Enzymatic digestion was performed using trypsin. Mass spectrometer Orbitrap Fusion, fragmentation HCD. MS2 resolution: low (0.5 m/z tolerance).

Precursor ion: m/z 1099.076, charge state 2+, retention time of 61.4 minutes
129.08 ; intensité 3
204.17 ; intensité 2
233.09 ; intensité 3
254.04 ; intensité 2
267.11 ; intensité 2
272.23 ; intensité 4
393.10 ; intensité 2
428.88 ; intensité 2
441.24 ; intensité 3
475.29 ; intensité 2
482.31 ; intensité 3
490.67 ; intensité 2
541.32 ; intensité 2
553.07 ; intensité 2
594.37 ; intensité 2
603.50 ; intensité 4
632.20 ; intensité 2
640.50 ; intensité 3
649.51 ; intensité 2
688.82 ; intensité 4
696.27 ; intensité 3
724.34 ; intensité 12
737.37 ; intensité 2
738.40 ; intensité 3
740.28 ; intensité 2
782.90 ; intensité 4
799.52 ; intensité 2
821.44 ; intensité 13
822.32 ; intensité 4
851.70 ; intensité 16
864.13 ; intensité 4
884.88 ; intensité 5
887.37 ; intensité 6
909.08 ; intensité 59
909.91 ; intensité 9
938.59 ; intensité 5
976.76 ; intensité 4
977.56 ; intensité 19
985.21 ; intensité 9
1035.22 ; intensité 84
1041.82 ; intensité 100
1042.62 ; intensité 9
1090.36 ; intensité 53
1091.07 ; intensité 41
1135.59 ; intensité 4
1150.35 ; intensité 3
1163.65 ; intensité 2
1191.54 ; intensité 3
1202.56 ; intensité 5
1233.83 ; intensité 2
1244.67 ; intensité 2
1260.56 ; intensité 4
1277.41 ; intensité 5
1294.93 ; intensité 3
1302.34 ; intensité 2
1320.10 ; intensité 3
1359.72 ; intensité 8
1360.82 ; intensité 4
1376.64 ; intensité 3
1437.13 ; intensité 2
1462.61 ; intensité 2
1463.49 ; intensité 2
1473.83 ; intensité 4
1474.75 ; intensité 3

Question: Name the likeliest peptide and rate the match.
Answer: DLPRIEGRPGATLPPMDFSK (99%)

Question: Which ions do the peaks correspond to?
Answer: {"129.08": "y1-H2O+", "482.31": "b4+", "696.27": "a6+", "724.34": "y6+ or b6+", "821.44": "y7+", "822.32": "y7+ 13C", "851.70": "b16++", "909.08": "b17++", "985.21": "y18++", "1035.22": "y9+", "1041.82": "y19++", "1090.36": "precursor-H2O++", "1163.65": "y11+", "1260.56": "y12+", "1359.72": "b13-NH3+", "1360.82": "b13-NH3+ 13C", "1376.64": "b13+"}

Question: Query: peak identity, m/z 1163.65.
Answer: m/z 1163.65 = y11+; the last 11 residues (GATLPPMDFSK), charge 1+.

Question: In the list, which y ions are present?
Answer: y7, y9, y11, y12, y18 and y19.

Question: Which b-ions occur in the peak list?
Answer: b4, b13, b16 and b17.